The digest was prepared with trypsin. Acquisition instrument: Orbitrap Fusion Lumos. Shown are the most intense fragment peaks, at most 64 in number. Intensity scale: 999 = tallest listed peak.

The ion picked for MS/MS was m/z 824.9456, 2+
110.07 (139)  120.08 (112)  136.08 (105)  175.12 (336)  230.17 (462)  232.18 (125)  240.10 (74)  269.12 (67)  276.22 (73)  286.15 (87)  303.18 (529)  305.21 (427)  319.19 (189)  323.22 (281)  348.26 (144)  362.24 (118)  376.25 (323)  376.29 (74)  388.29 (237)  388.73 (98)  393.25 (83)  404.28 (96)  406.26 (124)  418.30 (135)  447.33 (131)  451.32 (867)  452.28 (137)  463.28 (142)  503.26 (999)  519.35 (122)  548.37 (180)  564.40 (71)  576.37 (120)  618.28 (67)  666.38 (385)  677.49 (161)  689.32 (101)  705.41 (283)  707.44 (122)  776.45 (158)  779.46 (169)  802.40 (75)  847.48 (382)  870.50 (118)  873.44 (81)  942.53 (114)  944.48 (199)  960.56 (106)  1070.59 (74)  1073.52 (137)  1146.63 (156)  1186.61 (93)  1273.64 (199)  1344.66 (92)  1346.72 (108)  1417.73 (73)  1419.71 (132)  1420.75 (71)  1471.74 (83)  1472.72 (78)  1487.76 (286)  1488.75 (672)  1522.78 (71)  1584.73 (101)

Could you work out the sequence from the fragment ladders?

Charge 2+ and m/z 824.9456 put the neutral mass of the precursor at 1647.877 Da.

y ions: C-terminus first, starting mass water plus a proton (19.018):
y1 175.12: +156.10 = R
y2 303.18: +128.06 = Q
y4 503.26: +200.08 = a gap that fits A + E, or C + P (order open)
y5 618.28: +115.02 = D
y6 689.32: +71.04 = A
y7 802.40: +113.08 = L/I
y8 873.44: +71.04 = A
y9 944.48: +71.04 = A
y10 1073.52: +129.04 = E
y11 1186.61: +113.09 = L/I
y12 1273.64: +87.03 = S
Taking the last y ion from MH+ leaves 375.24 = A with the terminal +304.21

b series (read from the N-terminus; start 1.007, a proton):
b1 376.25: +375.24 = A with the terminal +304.21
b2 463.28: +87.03 = S
b3 576.37: +113.09 = L/I
b4 705.41: +129.04 = E
b5 776.45: +71.04 = A
b6 847.48: +71.03 = A
b7 960.56: +113.08 = L/I
b? 1146.63: +186.07 = a gap that fits W, or A + D, or E + G (order open)
b? 1346.72: +200.09 = a gap that fits A + E (order open)
Subtract the last b ion from the whole peptide (MH+, less water): 284.15 = a gap that fits Q + R (order open)

Putting the steps together: (tmtpro)-ASLEAALAD<gap 200.09>QR. This is not a full sequence. Mass does not tell L from I, so L stands for either.

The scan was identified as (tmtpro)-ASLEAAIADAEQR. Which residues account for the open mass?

200.09 Da is AE, whose residues add up to 200.080.
Total: 1647.875 Da calculated, 1647.877 Da from the precursor.

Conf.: 0.99
Labelled peaks: y1 (175.12), y2-NH3 (286.15), y2 (303.18), whole tag (305.21), a1 (348.26), b1 (376.25), b2 (463.28), y4 (503.26), a3 (548.37), b3 (576.37), y5 (618.28), y6 (689.32), b4 (705.41), b5 (776.45), y7 (802.40), b6 (847.48), y8 (873.44), y9 (944.48), b7 (960.56), y10 (1073.52), b9 (1146.63), y11 (1186.61), y12 (1273.64), b11 (1346.72)